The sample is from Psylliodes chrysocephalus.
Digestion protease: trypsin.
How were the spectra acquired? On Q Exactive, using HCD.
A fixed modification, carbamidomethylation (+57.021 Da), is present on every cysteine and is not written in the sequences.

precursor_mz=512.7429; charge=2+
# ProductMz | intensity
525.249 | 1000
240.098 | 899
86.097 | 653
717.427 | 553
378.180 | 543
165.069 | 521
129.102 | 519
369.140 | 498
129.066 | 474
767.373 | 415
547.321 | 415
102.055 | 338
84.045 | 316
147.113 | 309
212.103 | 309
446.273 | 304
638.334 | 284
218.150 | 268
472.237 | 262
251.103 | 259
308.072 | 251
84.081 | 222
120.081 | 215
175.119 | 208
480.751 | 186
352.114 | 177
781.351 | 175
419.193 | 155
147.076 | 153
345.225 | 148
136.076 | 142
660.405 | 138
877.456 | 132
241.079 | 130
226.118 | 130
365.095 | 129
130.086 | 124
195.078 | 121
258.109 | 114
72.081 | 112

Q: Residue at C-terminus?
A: It is lysine (K).

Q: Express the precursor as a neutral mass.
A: M = (m/z − 1.00728) × 2 = 1023.471 Da.

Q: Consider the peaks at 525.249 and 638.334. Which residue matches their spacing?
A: With a residue mass of 113.084, leucine or isoleucine (L/I) matches the gap of 113.085.

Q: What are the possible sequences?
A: EQEIFCAK (99%)

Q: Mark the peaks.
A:
  84.045 immonium E-18
  84.081 immonium K-17
  86.097 immonium L/I
  102.055 a1
  120.081 immonium F
  129.102 y1-18
  130.086 y1-17
  147.113 y1
  218.150 y2
  240.098 b2-18
  241.079 b2-17
  258.109 b2
  369.140 b3-18
  378.180 y3
  525.249 y4
  638.334 y5
  767.373 y6

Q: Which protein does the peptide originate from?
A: Four and a half LIM domains protein 2 (PSYICH_LOCUS9701, A0A9P0GF47), residues 287 to 294.

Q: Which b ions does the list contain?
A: b2.

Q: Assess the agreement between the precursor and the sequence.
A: m/z calculated: 512.7420. Resulting error: +1.7 ppm.